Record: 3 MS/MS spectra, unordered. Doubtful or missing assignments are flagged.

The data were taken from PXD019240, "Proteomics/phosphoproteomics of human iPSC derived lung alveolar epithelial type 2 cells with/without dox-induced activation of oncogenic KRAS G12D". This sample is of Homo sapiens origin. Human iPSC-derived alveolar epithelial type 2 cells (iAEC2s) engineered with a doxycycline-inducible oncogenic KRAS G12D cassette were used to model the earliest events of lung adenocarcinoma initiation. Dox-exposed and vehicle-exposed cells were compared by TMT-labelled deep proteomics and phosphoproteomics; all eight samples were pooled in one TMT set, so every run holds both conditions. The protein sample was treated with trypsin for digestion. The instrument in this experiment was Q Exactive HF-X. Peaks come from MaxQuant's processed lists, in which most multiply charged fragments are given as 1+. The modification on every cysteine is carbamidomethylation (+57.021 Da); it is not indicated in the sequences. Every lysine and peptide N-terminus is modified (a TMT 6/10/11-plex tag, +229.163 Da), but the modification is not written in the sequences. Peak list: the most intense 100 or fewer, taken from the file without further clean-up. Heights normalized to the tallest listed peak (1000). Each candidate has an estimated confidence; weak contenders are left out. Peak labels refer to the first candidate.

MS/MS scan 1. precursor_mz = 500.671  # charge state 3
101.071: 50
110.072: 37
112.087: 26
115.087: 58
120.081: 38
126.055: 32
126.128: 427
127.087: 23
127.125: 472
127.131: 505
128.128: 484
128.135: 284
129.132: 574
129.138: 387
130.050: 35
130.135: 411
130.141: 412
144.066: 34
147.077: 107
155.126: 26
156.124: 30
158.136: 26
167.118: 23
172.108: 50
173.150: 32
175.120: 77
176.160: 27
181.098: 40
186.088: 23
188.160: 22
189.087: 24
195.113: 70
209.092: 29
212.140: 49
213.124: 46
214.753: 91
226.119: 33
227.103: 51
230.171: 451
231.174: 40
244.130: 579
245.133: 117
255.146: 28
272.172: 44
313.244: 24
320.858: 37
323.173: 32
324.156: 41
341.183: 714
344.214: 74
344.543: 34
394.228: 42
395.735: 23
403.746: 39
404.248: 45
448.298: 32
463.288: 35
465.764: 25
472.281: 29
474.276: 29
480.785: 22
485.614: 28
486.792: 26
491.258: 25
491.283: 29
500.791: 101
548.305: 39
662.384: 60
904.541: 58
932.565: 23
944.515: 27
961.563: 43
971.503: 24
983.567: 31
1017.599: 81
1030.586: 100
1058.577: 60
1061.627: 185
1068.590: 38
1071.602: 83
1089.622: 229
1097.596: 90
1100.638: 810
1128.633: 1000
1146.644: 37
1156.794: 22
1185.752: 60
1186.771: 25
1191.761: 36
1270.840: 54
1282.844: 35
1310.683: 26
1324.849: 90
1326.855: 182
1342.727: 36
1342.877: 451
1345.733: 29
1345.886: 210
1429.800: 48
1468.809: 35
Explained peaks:
175.120	y1
272.172	y2
1156.794	y6
344.214	b1
255.146	y2-NH3
112.087	imm R-NH3
230.171	intact tag
126.128	reporter
127.125	reporter
127.131	reporter
128.128	reporter
128.135	reporter
129.132	reporter
129.138	reporter
130.135	reporter
130.141	reporter
231.174	intact tag M+1
Candidate sequences: {"NGIKKPR": "85%"}

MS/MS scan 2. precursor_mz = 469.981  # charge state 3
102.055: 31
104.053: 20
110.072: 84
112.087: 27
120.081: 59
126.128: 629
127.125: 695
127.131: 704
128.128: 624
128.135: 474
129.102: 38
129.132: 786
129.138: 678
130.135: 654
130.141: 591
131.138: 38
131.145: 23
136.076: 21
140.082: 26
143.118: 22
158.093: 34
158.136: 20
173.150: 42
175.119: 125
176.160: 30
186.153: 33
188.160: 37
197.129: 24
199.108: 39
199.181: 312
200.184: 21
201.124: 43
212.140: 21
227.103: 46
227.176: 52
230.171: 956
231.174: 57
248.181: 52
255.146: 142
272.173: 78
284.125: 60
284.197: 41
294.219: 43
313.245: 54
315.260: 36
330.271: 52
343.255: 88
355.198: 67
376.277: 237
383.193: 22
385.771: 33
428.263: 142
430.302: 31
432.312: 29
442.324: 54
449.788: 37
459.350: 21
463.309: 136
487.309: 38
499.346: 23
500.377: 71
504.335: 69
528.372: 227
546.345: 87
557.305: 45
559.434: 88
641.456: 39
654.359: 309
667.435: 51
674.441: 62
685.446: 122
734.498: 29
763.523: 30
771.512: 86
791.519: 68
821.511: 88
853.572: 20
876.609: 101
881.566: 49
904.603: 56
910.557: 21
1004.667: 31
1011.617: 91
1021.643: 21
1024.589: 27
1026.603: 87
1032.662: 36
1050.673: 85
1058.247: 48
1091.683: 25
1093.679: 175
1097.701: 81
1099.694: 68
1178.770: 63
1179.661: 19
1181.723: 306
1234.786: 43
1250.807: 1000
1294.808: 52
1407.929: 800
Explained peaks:
376.277	y1
821.511	y6
294.219	b1²⁺
1032.662	b6
559.434	a1
1004.667	a6
1407.929	p
120.081	imm F
230.171	intact tag
126.128	reporter
127.125	reporter
127.131	reporter
128.128	reporter
128.135	reporter
129.132	reporter
129.138	reporter
130.135	reporter
130.141	reporter
131.138	reporter
131.145	reporter
231.174	intact tag M+1
Candidate sequences: {"KAVAFGK": "20%", "KAVFAGK": "20%"}

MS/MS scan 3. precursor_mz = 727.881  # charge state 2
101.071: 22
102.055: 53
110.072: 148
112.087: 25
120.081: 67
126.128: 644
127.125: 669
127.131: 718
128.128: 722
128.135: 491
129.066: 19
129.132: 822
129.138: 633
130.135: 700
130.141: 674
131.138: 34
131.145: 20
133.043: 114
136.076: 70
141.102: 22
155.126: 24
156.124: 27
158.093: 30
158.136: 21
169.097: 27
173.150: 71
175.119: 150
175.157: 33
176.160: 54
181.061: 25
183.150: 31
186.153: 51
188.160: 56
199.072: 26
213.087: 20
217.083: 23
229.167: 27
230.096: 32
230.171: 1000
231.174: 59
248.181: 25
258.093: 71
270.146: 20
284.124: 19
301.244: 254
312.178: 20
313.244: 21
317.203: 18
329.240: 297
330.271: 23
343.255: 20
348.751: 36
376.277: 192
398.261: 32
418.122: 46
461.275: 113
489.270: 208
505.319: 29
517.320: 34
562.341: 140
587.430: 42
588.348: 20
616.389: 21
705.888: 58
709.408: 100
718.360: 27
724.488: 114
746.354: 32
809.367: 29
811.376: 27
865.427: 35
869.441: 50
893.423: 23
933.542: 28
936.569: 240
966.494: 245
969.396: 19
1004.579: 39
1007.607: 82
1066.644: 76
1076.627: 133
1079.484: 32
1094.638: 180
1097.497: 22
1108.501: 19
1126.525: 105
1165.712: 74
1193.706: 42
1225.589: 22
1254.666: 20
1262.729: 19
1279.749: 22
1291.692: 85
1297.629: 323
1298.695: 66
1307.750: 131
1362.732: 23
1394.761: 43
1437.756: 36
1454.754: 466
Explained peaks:
376.277	y1
505.319	y2
562.341	y3
709.408	y4
869.441	y5
966.494	y6
1126.525	y7
329.240	b1
489.270	b2
746.354	b4
893.423	b5
1079.484	b7
301.244	a1
461.275	a2
718.360	a4
865.427	a5
1454.754	p
418.122	CPC internal
102.055	imm E
120.081	imm F
133.043	imm C(cam)
230.171	intact tag
126.128	reporter
127.125	reporter
127.131	reporter
128.128	reporter
128.135	reporter
129.132	reporter
129.138	reporter
130.135	reporter
130.141	reporter
131.138	reporter
131.145	reporter
231.174	intact tag M+1
Candidate sequences: {"VCPCFGEK": "99%"}